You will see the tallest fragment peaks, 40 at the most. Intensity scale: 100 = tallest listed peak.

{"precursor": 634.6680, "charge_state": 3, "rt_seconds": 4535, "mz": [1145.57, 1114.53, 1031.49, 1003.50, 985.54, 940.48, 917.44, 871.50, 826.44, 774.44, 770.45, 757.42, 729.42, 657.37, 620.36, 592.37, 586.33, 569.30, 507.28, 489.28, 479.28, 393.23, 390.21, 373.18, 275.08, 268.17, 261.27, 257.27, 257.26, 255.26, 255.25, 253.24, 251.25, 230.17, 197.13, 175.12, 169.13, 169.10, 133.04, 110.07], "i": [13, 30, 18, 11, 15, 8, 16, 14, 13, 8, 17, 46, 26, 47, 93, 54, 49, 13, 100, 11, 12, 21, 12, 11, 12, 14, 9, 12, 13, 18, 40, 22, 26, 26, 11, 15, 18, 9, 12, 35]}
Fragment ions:
507.28: b2
620.36: b3
592.37: a3
586.33: y6
657.37: y7
757.42: b4
1114.53: b7-H2O
230.17: cleaved tag
729.42: a4
393.23: b1
169.13: int PV-CO
1031.49: b6
770.45: y8
917.44: b5
175.12: y1
985.54: y10
871.50: y9
268.17: int APV
1145.57: y11
569.30: y6-NH3
390.21: y4
479.28: a2
275.08: int C[Carbamidomethyl]N
133.04: immonium C(cam)
197.13: int PV
1003.50: a6
373.18: y4-NH3
489.28: y5
169.10: int AP
Best candidate: [TMT6plex]-YNIHC[Carbamidomethyl]NTIAPVAGSR
Certainty: firm, 99%
Formula: C79[13C]4H133N24[15N]O24S
Intensity explained: 78%
Bonds covered: 12 of 14
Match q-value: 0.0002
Species: Cyprinodon variegatus
Neutral mass: 1900.982 Da

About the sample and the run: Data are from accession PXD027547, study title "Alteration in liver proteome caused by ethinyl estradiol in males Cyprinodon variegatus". Origin (species): Cyprinodon variegatus. Sample conditions: run type: fraction series; material: liver; sex: male; TMT mix: 5 ethinyl estradiol 100 ng/L pools and 5 solvent control (DMSO) pools; time: 7 days exposure. Digest: trypsin. The mass spectrometer was LTQ Orbitrap Elite.